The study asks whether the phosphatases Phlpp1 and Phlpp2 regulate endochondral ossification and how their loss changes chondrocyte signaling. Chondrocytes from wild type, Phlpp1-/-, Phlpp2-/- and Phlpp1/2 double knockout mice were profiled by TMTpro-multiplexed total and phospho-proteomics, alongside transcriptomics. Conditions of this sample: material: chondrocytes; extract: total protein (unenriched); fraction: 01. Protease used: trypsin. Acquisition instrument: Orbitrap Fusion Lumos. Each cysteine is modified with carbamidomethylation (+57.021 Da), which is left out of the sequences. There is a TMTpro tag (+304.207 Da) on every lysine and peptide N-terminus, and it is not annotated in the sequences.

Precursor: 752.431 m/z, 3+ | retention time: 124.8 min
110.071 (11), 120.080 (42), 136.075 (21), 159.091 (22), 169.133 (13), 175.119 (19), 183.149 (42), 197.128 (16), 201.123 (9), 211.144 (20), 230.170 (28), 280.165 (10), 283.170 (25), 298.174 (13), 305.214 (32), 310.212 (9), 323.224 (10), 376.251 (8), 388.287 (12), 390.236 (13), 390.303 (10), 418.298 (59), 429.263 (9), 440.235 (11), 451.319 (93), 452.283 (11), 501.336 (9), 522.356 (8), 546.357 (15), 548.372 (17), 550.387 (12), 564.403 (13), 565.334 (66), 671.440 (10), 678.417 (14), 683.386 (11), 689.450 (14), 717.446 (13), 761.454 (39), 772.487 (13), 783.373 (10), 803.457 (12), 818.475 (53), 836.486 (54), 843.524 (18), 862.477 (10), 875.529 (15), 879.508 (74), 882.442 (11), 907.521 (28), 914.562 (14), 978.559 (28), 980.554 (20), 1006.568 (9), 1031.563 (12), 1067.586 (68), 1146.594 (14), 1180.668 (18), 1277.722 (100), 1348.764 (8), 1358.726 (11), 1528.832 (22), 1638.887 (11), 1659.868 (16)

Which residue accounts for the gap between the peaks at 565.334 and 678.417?
Subtraction gives 113.083, which matches the residue mass of leucine or isoleucine (L/I) (113.084).

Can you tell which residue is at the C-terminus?
Arginine (R).

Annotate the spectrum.
imm(F)	120.080
int. PV-CO	169.133
y1	175.119
int. PI-CO	183.149
int. PV	197.128
int. IS	201.123
int. PI	211.144
int. PIS-H2O	280.165
int. PIS	298.174
intact tag	305.214
int. PVL	310.212
a1	390.303
b1	418.298
b2-CH4SO	501.336
b2	565.334
b3	678.417
y5	683.386
b4-H2O	761.454
b5-CH4SO	772.487
b5-H2O	818.475
b5	836.486
b6-CH4SO	843.524
y7-NH3	862.477
y7	879.508
b6	907.521
b7-CH4SO	914.562
b7	978.559
y8	980.554
y9	1067.586
y10	1180.668
y11	1277.722
y12	1348.764

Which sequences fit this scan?
LM(ox)ITGAAPISTPVLTFFR, 99%

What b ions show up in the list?
b1, b2, b3, b5, b6 and b7.

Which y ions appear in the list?
y1, y5, y7, y8, y9, y10, y11 and y12.

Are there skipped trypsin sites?
It has none.